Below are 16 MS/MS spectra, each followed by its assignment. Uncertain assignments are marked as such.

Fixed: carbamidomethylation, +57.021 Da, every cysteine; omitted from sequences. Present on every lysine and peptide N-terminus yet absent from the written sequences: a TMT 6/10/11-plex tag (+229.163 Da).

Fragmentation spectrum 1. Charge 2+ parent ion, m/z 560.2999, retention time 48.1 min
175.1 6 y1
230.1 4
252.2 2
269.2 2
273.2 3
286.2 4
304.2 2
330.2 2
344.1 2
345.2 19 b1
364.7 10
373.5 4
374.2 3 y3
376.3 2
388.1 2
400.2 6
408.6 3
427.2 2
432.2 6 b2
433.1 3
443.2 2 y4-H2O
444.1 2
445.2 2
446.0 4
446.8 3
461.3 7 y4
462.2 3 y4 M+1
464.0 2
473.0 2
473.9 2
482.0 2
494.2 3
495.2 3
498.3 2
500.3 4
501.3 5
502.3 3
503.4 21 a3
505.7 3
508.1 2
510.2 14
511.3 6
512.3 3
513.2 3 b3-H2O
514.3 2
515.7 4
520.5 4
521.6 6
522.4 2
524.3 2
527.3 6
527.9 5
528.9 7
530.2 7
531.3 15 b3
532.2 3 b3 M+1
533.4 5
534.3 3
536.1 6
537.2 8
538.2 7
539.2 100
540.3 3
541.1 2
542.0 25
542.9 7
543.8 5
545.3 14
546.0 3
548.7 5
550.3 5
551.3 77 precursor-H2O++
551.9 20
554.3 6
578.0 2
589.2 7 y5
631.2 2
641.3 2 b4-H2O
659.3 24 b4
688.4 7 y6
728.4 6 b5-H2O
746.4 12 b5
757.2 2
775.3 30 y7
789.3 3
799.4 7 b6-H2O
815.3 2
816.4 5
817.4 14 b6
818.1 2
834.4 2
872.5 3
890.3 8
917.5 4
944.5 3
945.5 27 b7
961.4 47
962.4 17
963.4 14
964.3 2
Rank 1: DSVQSAQR
Est. probability: 0.99
Chemical formula: C42[13C]4H79N14[15N]O17
Theoretical neutral mass: 1118.5883 Da
Precursor neutral mass: 1118.585 Da

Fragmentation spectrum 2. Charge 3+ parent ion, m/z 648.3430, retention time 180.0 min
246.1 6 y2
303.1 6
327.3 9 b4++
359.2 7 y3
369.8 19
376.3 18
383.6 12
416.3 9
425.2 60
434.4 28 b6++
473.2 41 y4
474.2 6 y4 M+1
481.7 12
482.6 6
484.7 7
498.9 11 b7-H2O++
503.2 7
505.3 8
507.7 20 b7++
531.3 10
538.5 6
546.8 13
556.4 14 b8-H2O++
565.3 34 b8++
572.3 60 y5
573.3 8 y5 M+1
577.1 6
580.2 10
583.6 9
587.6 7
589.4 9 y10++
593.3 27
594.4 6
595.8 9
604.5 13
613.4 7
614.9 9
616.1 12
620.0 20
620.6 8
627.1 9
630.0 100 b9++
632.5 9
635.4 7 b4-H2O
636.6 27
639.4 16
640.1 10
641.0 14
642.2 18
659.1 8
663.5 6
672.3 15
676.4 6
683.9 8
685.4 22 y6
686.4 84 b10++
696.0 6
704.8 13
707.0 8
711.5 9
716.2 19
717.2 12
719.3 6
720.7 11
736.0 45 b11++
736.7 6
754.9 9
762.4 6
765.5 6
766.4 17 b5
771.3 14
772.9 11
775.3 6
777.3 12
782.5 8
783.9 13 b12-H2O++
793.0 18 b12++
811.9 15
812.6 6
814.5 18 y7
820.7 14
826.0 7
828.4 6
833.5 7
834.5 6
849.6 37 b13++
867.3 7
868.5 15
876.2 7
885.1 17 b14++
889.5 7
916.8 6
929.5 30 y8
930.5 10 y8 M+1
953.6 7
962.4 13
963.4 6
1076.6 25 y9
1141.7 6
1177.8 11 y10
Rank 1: HN(+0.98)GNITFDEIVNIAR
Est. probability: 0.85
Close rivals: HNGN(+0.98)ITFDEIVNIAR (confidence 0.15)
Chemical formula: C82[13C]4H136N23[15N]O27
Theoretical neutral mass: 1942.0111 Da
Precursor neutral mass: 1942.007 Da

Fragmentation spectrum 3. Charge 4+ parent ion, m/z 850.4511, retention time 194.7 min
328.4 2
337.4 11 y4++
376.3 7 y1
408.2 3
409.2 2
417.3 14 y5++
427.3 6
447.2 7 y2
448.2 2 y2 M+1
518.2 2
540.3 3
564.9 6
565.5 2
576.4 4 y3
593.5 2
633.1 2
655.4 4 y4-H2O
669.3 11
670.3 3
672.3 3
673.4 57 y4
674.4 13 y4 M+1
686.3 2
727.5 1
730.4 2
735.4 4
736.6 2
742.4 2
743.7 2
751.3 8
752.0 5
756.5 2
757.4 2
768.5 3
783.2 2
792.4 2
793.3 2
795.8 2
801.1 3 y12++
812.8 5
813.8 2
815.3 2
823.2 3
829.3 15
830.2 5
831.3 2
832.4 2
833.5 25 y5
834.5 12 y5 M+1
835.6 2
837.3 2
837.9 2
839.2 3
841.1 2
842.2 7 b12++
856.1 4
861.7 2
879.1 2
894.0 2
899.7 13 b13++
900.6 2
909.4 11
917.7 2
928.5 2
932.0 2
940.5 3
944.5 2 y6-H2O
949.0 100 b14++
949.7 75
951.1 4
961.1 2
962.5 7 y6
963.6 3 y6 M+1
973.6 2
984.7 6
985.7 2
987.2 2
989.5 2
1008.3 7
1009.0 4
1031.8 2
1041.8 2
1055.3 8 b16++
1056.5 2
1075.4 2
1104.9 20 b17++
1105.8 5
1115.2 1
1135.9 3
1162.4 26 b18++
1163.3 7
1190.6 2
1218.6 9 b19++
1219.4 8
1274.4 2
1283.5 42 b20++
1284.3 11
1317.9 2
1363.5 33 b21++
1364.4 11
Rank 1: LEGELKGPSVDVDVPDVDLECPEAK selected as M+1
Est. probability: 0.99
Chemical formula: C140[13C]12H248N31[15N]3O50S
Theoretical neutral mass: 3396.7943 Da
Precursor neutral mass: 3397.775 Da (M+1 peak)

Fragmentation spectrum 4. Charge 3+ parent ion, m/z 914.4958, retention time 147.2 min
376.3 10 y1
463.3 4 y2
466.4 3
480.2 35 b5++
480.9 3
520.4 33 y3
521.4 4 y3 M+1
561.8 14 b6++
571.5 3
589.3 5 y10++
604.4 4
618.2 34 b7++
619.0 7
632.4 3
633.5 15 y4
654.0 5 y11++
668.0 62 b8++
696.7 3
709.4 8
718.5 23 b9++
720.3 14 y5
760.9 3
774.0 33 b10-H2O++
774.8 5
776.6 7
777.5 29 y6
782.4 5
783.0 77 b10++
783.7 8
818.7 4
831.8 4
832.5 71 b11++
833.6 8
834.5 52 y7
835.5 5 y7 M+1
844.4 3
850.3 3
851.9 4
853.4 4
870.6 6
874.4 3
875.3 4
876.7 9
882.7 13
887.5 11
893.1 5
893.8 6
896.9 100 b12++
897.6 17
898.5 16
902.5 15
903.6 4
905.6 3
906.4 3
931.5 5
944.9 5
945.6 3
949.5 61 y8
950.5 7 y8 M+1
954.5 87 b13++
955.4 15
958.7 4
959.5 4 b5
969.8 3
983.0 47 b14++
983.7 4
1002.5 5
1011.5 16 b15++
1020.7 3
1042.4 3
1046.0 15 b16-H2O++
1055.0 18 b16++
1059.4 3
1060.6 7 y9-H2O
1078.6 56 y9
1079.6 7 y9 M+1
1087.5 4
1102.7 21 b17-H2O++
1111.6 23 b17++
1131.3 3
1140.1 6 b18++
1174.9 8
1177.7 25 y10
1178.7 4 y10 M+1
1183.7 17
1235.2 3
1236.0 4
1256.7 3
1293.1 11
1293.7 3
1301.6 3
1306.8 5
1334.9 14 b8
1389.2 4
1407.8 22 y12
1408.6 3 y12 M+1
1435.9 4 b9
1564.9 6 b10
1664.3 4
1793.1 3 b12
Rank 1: EKGADYLVTEVEN(+0.98)GGSLGSK
Est. probability: 0.98
Chemical formula: C111[13C]12H200N25[15N]3O41
Theoretical neutral mass: 2740.4739 Da
Precursor neutral mass: 2740.466 Da

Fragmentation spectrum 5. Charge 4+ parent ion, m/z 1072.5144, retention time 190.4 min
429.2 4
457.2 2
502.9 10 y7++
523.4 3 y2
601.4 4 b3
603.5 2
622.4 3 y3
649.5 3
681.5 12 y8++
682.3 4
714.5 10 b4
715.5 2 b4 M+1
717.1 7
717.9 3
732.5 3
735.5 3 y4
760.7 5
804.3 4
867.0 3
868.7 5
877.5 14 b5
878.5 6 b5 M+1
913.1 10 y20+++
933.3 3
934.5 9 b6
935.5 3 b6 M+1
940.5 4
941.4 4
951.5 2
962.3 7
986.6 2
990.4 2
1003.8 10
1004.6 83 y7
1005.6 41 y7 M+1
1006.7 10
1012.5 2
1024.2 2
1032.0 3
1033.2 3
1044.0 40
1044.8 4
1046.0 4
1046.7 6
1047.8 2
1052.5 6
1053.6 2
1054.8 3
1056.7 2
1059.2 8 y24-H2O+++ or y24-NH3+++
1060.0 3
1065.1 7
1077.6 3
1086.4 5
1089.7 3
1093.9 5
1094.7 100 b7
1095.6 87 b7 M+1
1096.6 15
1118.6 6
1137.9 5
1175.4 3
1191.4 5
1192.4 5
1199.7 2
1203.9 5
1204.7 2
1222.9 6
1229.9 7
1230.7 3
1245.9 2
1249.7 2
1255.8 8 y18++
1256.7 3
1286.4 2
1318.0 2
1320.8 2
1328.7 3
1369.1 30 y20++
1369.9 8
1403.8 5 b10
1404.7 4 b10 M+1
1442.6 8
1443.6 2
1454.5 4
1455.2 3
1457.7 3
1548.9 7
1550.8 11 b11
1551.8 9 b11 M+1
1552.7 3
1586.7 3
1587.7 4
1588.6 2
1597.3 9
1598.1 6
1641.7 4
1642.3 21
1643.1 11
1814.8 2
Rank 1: EIELYGCPPDFPEEEEEEEESSAKPGDIVM(+15.99)K selected as M+1
Est. probability: 0.99
Chemical formula: C178[13C]12H292N37[15N]3O67S2
Theoretical neutral mass: 4285.0427 Da
Precursor neutral mass: 4286.028 Da (M+1 peak)

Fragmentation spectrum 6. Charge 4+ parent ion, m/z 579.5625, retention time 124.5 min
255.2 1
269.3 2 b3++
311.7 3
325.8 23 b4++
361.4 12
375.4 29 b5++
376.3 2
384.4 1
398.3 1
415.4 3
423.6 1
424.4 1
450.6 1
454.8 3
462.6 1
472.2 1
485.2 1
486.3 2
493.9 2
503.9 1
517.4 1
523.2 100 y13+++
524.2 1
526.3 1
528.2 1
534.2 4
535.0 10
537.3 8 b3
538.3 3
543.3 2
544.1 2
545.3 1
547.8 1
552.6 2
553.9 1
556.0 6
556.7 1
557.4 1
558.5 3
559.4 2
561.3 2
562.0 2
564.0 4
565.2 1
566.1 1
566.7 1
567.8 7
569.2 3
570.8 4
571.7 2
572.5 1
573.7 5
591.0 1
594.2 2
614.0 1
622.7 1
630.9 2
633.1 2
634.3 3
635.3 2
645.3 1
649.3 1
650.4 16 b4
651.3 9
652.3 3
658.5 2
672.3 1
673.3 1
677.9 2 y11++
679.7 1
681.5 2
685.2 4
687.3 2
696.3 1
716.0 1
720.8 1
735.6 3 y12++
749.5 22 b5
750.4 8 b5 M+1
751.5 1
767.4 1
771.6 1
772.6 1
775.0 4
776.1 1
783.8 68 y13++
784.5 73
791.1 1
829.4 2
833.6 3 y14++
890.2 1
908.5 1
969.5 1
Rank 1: HGLLVPN(+0.98)NTTDQELQHIR
Est. probability: 0.45
Close rivals: HGLLVPNN(+0.98)TTDQELQHIR (confidence 0.20); HGLLVPNNTTDQ(+0.98)ELQHIR (confidence 0.20); HGLLVPNNTTDQELQ(+0.98)HIR (confidence 0.05)
Precursor neutral mass: 2314.221 Da

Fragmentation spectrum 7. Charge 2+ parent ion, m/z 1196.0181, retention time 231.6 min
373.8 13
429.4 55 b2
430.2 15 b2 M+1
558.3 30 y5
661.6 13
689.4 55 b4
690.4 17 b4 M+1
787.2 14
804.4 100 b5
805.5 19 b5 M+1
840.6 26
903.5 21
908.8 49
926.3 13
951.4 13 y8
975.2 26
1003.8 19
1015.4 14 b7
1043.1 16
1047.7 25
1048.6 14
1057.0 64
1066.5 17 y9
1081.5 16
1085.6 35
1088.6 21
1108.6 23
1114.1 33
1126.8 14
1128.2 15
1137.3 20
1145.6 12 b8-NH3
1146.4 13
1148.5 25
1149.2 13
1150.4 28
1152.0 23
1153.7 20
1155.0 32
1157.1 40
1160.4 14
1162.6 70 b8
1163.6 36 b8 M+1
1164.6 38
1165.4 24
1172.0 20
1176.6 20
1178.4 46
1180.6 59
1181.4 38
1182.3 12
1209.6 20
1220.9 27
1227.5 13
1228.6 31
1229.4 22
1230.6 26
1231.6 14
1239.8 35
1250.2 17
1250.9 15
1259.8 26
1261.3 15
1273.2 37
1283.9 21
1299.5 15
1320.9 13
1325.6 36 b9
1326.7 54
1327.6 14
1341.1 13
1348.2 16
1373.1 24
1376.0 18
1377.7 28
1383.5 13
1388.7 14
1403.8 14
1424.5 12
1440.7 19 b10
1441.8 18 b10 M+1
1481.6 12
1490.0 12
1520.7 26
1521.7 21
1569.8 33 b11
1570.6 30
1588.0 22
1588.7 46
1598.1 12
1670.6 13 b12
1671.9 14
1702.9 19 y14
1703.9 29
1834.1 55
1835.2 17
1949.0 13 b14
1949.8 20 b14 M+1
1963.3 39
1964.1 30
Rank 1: AQPYDPNFYDETYDYGGF
Est. probability: 0.99
Chemical formula: C109[13C]4H144N21[15N]O36
Theoretical neutral mass: 2390.0218 Da
Precursor neutral mass: 2390.022 Da

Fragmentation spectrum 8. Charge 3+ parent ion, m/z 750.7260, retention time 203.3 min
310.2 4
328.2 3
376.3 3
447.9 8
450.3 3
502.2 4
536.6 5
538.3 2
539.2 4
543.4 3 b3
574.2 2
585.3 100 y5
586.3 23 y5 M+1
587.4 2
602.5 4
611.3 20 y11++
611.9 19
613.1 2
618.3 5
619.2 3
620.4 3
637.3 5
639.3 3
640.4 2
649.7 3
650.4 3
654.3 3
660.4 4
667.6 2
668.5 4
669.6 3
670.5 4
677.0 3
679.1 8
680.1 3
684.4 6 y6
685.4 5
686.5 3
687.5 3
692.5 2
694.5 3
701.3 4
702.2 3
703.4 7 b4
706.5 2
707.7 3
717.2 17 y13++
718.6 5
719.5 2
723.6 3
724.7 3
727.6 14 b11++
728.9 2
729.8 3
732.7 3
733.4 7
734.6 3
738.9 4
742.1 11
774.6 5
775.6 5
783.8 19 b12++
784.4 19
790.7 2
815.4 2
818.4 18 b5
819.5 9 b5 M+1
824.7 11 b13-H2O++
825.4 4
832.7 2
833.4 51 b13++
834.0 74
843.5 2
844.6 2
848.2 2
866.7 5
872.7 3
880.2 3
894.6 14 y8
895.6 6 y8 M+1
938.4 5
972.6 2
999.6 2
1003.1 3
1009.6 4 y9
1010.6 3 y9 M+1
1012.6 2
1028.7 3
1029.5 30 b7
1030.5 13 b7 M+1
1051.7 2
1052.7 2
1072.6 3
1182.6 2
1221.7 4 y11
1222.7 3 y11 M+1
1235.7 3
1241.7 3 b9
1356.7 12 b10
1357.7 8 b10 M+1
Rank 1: SLLCDPNPDDPLVPEIAR
Est. probability: 0.99
Chemical formula: C95[13C]4H161N24[15N]O32S
Theoretical neutral mass: 2249.1565 Da
Precursor neutral mass: 2249.156 Da

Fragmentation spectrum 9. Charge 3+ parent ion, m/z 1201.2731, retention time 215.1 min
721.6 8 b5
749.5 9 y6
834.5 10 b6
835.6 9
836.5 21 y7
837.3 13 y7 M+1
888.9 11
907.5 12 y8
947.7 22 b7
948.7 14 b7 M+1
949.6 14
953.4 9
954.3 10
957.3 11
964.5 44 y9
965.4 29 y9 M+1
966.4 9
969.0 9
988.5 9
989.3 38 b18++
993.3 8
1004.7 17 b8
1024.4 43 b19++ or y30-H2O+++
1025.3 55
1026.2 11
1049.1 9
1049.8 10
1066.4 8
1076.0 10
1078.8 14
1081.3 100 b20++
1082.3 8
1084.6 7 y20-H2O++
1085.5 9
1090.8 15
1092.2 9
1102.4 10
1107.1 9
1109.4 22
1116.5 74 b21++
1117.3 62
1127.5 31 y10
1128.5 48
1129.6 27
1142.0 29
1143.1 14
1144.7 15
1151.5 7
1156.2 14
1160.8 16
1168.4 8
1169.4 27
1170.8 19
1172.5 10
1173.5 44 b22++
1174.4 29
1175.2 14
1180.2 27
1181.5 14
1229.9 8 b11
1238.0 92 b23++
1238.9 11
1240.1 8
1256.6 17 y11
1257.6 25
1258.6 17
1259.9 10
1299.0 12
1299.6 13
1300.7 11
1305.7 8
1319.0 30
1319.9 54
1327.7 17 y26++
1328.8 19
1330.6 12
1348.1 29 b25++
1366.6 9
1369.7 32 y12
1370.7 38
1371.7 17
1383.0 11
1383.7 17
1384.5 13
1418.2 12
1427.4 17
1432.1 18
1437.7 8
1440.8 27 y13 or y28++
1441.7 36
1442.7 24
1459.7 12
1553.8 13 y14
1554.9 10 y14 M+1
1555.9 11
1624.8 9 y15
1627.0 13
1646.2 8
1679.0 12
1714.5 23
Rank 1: ILGAHILGPGAGEM(+15.99)VN(+0.98)EAALALEYGASCEDVAR selected as M+1
Est. probability: 0.45
Close rivals: ILGAHILGPGAGEM(+15.99)VNEAALALEYGASCEDVAR selected as M+2 (confidence 0.40); none of these (confidence 0.15)
Precursor neutral mass: 3600.797 Da (M+1 peak)

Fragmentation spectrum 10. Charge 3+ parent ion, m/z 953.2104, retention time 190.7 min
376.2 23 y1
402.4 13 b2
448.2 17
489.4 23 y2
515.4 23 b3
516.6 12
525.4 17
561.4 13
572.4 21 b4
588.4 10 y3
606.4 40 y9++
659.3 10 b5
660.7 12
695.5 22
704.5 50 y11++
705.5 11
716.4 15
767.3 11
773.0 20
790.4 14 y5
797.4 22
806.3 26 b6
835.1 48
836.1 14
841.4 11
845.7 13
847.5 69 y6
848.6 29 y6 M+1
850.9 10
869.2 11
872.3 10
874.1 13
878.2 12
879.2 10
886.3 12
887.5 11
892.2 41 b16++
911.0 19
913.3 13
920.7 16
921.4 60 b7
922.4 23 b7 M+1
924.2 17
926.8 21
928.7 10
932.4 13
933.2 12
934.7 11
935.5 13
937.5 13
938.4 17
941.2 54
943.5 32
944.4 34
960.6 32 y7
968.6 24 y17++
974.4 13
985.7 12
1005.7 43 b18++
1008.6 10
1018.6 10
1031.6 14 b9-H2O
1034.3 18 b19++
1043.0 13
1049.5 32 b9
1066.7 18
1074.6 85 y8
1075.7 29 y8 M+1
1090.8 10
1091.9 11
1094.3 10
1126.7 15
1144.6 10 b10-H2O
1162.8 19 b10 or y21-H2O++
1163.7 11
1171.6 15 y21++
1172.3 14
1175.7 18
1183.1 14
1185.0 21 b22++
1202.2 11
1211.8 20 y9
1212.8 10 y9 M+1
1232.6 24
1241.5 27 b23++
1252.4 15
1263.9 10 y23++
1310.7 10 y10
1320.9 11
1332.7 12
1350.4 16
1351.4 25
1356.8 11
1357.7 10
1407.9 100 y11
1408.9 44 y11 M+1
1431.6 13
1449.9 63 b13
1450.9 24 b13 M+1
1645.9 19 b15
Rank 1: TAIGSFN(+0.98)GALSTVPVHNLGTTVIK selected as M+1
Est. probability: 0.90
Chemical formula: C123[13C]8H216N30[15N]2O38
Theoretical neutral mass: 2855.6162 Da
Precursor neutral mass: 2856.609 Da (M+1 peak)

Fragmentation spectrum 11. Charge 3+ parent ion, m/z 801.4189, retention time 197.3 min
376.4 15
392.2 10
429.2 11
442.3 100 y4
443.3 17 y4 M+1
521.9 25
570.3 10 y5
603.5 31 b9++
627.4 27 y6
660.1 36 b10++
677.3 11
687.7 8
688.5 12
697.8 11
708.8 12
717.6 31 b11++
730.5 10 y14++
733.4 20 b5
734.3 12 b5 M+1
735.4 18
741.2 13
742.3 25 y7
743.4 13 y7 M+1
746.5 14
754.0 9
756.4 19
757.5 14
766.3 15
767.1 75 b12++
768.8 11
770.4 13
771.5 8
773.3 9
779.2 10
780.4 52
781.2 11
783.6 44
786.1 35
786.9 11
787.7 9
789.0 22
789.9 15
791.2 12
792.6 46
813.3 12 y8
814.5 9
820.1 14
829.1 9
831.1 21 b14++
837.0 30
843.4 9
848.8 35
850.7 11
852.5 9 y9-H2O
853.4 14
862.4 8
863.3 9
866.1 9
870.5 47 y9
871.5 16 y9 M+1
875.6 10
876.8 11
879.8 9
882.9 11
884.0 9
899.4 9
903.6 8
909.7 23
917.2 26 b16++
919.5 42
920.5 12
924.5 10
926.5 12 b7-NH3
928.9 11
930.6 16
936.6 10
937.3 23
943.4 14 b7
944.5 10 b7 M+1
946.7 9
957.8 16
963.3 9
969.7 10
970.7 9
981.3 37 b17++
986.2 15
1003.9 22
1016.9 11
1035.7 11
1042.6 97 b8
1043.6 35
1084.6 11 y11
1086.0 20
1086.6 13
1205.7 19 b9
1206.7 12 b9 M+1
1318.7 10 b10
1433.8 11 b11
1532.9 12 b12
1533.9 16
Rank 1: SSSQNPLVYLDVGADGQPLGR
Est. probability: 0.99
Chemical formula: C101[13C]4H169N28[15N]O35
Theoretical neutral mass: 2401.2440 Da
Precursor neutral mass: 2401.235 Da

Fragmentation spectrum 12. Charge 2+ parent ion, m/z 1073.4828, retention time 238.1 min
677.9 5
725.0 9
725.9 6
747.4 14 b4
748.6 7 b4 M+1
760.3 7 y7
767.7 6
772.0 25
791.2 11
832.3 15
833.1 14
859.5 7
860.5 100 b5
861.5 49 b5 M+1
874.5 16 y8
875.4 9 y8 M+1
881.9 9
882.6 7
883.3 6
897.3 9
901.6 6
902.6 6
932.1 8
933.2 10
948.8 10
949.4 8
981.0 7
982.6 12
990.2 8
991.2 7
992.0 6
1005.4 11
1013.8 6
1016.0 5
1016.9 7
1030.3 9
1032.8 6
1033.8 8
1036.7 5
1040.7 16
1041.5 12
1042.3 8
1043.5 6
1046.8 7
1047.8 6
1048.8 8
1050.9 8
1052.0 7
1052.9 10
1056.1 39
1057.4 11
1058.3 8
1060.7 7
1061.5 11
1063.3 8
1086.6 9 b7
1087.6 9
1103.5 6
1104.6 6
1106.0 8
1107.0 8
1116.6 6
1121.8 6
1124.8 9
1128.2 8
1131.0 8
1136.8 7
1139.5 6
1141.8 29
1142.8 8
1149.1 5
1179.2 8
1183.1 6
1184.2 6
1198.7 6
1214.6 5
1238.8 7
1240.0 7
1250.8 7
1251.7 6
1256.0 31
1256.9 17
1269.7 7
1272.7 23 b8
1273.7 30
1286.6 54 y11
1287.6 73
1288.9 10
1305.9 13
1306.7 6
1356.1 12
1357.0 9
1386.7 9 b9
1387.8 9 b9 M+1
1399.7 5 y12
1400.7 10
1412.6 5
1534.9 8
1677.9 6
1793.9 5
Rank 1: CVEELPEWNFDGSSTF
Est. probability: 0.70
Close rivals: none of these (confidence 0.30)
Precursor neutral mass: 2144.951 Da

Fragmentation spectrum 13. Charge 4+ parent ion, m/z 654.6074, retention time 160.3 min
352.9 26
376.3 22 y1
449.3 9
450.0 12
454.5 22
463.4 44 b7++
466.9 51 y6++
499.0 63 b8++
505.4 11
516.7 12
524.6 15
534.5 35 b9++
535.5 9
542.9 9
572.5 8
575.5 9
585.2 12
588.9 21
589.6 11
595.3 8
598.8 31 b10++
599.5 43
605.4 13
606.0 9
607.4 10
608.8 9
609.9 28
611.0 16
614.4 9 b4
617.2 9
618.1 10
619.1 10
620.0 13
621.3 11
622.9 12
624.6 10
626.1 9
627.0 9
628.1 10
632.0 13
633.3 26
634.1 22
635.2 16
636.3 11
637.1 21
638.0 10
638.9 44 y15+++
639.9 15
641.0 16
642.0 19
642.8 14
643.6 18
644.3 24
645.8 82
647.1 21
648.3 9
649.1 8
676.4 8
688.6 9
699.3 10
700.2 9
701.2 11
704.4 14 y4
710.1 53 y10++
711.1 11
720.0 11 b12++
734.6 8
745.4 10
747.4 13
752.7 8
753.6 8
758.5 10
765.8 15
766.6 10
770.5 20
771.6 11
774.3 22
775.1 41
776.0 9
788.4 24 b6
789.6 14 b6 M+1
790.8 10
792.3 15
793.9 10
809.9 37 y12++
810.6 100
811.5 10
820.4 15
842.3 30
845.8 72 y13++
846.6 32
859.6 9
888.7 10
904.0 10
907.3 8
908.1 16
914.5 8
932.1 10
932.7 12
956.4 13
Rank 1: LASLSSHAAELEEDLDTARK selected as M+1
Est. probability: 0.99
Chemical formula: C106[13C]8H190N28[15N]2O39
Theoretical neutral mass: 2613.4016 Da
Precursor neutral mass: 2614.400 Da (M+1 peak)

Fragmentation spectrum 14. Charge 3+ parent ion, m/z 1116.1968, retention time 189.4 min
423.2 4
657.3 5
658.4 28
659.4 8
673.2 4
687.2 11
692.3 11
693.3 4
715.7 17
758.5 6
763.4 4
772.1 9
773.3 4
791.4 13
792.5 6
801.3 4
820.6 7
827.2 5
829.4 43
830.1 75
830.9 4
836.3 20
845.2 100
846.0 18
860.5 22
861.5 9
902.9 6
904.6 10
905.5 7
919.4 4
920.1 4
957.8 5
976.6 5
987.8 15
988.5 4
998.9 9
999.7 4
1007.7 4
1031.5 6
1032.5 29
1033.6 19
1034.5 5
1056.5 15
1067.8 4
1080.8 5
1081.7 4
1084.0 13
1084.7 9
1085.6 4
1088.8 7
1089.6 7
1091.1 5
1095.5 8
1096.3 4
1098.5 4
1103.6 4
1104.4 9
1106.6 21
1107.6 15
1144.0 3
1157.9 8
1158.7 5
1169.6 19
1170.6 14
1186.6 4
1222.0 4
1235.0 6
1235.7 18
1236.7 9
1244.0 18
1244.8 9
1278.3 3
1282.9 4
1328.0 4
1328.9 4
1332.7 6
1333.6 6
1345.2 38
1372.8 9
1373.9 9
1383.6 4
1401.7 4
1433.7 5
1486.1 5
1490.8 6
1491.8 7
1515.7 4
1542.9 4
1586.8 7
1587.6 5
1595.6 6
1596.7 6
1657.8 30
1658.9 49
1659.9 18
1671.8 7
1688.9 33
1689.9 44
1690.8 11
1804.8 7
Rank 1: unassigned
Precursor neutral mass: 3345.569 Da

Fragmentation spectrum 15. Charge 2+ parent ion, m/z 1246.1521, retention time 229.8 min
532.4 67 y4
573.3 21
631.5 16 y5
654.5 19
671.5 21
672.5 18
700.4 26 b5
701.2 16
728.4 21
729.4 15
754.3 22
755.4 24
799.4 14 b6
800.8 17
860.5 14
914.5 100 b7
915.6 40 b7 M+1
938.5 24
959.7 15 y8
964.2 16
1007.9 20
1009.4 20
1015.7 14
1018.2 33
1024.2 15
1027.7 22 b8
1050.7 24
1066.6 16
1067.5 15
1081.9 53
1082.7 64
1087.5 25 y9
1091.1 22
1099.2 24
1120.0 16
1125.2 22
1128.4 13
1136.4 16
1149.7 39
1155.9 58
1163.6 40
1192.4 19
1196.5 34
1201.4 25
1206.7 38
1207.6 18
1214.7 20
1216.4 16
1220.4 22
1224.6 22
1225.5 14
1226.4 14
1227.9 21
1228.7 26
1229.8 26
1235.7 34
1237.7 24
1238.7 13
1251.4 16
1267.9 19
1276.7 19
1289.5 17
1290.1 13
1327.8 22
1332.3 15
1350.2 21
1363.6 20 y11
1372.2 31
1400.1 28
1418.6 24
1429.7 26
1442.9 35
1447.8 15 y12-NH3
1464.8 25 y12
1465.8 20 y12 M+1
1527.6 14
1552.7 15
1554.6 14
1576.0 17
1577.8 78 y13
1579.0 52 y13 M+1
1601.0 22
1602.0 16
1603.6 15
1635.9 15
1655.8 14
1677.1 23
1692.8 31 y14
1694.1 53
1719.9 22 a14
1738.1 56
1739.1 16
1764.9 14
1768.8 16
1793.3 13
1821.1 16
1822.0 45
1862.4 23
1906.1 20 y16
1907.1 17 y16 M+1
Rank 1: DGALNVDLTEFQTNLVPYPR
Est. probability: 0.99
Chemical formula: C109[13C]4H176N27[15N]O35
Theoretical neutral mass: 2490.2957 Da
Precursor neutral mass: 2490.290 Da

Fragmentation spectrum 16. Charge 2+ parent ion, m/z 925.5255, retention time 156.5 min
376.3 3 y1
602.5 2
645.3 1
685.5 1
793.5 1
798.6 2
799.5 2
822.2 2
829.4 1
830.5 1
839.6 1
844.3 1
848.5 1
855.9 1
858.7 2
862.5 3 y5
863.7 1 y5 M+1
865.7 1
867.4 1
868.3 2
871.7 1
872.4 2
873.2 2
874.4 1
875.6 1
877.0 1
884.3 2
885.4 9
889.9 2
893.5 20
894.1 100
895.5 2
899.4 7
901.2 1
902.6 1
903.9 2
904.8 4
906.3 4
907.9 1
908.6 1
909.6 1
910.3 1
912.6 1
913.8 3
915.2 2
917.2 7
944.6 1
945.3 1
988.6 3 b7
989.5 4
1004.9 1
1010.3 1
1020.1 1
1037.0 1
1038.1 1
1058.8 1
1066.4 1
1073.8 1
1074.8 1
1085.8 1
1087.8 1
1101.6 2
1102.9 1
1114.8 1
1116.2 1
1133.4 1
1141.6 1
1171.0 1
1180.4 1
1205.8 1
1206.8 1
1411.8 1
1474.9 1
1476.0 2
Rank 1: SNTLNNDIM(+15.99)LIK
Est. probability: 0.45
Close rivals: none of these (confidence 0.55)
Precursor neutral mass: 1849.036 Da

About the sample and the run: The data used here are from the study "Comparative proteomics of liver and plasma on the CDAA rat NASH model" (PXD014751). The sample material stems from Rattus norvegicus. Enzymatic digestion was performed using trypsin. The measurements used Orbitrap Fusion Lumos as the mass spectrometer and CID for fragmentation. Fragment masses are of low resolution, good to about 0.5 m/z.